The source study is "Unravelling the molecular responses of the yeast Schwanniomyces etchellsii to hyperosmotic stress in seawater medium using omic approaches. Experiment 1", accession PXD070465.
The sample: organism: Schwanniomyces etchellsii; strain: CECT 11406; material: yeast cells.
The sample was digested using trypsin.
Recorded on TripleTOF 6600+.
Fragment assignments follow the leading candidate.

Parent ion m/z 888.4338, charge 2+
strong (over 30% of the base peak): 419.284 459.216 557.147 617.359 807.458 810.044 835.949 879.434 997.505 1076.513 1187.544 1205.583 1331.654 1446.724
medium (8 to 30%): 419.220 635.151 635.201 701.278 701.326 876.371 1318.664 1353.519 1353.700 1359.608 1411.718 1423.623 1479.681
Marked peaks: y4 at 419.220, y6 at 617.359, y10 at 1076.513, y13 at 1446.724, b4 at 459.216, y11-NH3 at 1187.544, prec-H2O²⁺ at 879.434
Peptide call: SLEELQNEESVVNSAK, fairly high
Chemical formula: C73H122N20O31
Calculated monoisotopic mass: 1774.8585 Da
Matched intensity: 36%
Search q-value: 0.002
Precursor neutral mass: 1774.853 Da